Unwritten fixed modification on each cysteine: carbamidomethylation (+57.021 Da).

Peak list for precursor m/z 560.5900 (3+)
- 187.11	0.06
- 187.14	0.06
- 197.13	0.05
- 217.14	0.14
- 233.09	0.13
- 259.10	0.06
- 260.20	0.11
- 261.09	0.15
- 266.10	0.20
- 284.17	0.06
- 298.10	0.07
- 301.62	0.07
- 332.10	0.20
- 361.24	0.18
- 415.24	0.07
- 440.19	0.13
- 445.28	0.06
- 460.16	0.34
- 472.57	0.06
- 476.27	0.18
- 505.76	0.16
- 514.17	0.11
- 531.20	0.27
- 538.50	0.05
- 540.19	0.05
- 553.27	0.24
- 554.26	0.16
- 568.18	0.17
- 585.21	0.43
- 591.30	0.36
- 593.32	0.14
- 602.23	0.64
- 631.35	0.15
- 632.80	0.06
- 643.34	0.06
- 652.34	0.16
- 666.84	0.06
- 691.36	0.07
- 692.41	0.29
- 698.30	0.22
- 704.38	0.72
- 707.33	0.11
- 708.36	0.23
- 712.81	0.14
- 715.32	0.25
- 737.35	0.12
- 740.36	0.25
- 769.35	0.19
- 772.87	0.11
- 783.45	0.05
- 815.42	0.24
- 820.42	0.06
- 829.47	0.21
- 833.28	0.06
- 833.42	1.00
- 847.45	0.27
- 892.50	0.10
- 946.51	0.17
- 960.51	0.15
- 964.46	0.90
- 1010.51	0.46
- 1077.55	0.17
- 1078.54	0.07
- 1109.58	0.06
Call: CGNQAAIMELDDTLK at M+1 [90%]
PTMs: only the fixed ones
Calculated mass: 1677.7702 Da
Observed mass: 1678.748 Da (M+1 peak)
Order taken from the database: C1-N3, L14-K15
Peak assignments:
- 187.11	0.06 = unassigned
- 187.14	0.06 = unassigned
- 197.13	0.05 = unassigned
- 217.14	0.14 = unassigned
- 233.09	0.13 = int(ME-28)
- 259.10	0.06 = unassigned
- 260.20	0.11 = y2
- 261.09	0.15 = int(ME)
- 266.10	0.20 = unassigned
- 284.17	0.06 = unassigned
- 298.10	0.07 = unassigned
- 301.62	0.07 = unassigned
- 332.10	0.20 = b3
- 361.24	0.18 = y3
- 415.24	0.07 = unassigned
- 440.19	0.13 = unassigned
- 445.28	0.06 = unassigned
- 460.16	0.34 = b4
- 472.57	0.06 = unassigned
- 476.27	0.18 = y4
- 505.76	0.16 = unassigned
- 514.17	0.11 = b5-17
- 531.20	0.27 = b5
- 538.50	0.05 = unassigned
- 540.19	0.05 = unassigned
- 553.27	0.24 = unassigned
- 554.26	0.16 = parent-18^3+
- 568.18	0.17 = unassigned
- 585.21	0.43 = b6-17
- 591.30	0.36 = y5
- 593.32	0.14 = unassigned
- 602.23	0.64 = b6
- 631.35	0.15 = unassigned
- 632.80	0.06 = unassigned
- 643.34	0.06 = unassigned
- 652.34	0.16 = unassigned
- 666.84	0.06 = unassigned
- 691.36	0.07 = unassigned
- 692.41	0.29 = unassigned
- 698.30	0.22 = b7-17
- 704.38	0.72 = y6
- 707.33	0.11 = unassigned
- 708.36	0.23 = unassigned
- 712.81	0.14 = unassigned
- 715.32	0.25 = b7
- 737.35	0.12 = unassigned
- 740.36	0.25 = unassigned
- 769.35	0.19 = unassigned
- 772.87	0.11 = unassigned
- 783.45	0.05 = unassigned
- 815.42	0.24 = y7-18
- 820.42	0.06 = unassigned
- 829.47	0.21 = unassigned
- 833.28	0.06 = unassigned
- 833.42	1.00 = y7
- 847.45	0.27 = unassigned
- 892.50	0.10 = unassigned
- 946.51	0.17 = unassigned
- 960.51	0.15 = unassigned
- 964.46	0.90 = y8
- 1010.51	0.46 = unassigned
- 1077.55	0.17 = y9
- 1078.54	0.07 = unassigned
- 1109.58	0.06 = unassigned
Probably co-isolated: QASGNIVYGVFM(+15.99)LHK, charge 3, m/z 560.62; its peaks: y2 284.17, y5 691.36, y7 847.45, y8 1010.51, y9 1109.58

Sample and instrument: The specimen is from Homo sapiens. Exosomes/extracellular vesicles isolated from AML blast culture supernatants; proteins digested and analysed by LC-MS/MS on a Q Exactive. Conditions of this sample: material: exosomes (extracellular vesicles) from AML blasts; clinical group: acute myeloid leukemia; method: LC-MS/MS, Q Exactive. Proteolytic enzyme: trypsin. Spectra were acquired by HCD fragmentation.